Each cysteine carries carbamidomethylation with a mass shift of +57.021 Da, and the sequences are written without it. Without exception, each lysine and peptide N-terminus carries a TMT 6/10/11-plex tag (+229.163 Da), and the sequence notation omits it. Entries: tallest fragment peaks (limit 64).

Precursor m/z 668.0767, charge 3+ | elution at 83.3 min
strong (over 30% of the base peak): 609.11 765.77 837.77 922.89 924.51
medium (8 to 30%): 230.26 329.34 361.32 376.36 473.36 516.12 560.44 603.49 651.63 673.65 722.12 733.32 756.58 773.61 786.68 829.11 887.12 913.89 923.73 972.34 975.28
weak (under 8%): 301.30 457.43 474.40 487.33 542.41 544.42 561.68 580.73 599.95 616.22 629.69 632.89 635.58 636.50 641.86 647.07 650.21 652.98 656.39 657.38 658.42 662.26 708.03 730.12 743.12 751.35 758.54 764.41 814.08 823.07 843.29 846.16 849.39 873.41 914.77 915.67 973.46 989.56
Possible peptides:
* VQSLEGEKLSPK - 0.99
Mods: only the fixed ones
Elemental formula: C81[13C]12H159N18[15N]3O26
Calculated mass: 2001.2079 Da
Precursor error: +0.2 ppm
Share of listed intensity explained: 40%
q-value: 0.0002
Order not shown by the fragments: L4-E5, G6-L9
Peak labels: 376.36 = y1, 473.36 = y2, 560.44 = y3, 609.11 = y7²⁺, 730.12 = y9²⁺, 773.61 = y10²⁺, 837.77 = y11²⁺, 329.34 = b1, 457.43 = b2, 544.42 = b3, 786.68 = b5, 722.12 = b9²⁺, 765.77 = b10²⁺, 814.08 = b11²⁺, 542.41 = y3-H2O, 756.58 = b10-H2O²⁺, 301.30 = a1, 758.54 = a5, 516.12 = y5²⁺ or y10³⁺, 673.65 = y8²⁺ or y4, 474.40 = y2 iso1

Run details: The analysed material came from Homo sapiens. Experimental condition: run type: fraction series; material: hiPSC-derived pancreatic endocrine cells and adult pancreatic islets (mixed in TMT pool); extract: basic pH reversed-phase peptide fraction. Proteins were subjected to digestion with trypsin. Acquisition details: instrument Orbitrap Fusion, fragmentation CID. Fragments were measured at unit resolution, so match them within 0.5 m/z.